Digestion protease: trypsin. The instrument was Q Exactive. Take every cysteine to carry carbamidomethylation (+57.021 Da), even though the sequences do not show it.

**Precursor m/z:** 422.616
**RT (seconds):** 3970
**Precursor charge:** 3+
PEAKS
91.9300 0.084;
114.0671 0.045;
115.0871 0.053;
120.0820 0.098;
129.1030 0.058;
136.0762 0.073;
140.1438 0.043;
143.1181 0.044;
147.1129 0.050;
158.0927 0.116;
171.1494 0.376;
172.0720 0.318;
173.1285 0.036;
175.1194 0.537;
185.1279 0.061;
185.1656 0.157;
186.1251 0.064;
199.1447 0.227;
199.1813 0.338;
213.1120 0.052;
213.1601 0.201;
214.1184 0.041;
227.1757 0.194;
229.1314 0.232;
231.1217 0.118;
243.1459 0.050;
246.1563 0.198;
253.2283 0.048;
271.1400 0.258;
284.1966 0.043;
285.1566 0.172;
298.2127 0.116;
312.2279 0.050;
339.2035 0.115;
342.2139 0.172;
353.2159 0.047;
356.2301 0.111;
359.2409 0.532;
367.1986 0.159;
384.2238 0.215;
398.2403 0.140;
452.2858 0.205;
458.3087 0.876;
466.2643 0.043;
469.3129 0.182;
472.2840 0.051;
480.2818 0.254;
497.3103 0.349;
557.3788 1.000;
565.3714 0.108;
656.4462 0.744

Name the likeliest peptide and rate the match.
LLGNVLVVVLAR [99%]

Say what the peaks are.
  557.3788 y5
  458.3087 y4
  656.4462 y6
  175.1194 y1
  359.2409 y3
  171.1494 int(VV-CO)
  497.3103 b5
  199.1813 a2
  172.0720 int(GN)
  271.1400 int(GNV)
  480.2818 b5-NH3
  229.1314 y2-NH3
  199.1447 int(VV)
  384.2238 int(LGNV)
  213.1601 int(VL)
  246.1563 y2
  227.1757 b2
  469.3129 a5
  342.2139 y3-NH3
  285.1566 int(LGN)
  185.1656 int(VL-CO)
  398.2403 b4
  298.2127 int(VVV)
  158.0927 y1-NH3
  186.1251 int(NV-CO)
  185.1279 int(LA)
  312.2279 int(VLV)
  284.1966 b3
  214.1184 int(NV)

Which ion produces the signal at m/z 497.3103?
That peak, m/z 497.3103, is b5: the first 5 residues (LLGNV), charge 1+.

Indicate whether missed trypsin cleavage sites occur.
It has none.

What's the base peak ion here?
m/z 557.3788 is identified as y5, representing the last 5 residues (VVLAR), charge 1+.

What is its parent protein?
Hemoglobin fetal subunit beta (P02081, Bos taurus), residues 104 to 115; it is shared, with other genes numbering 1.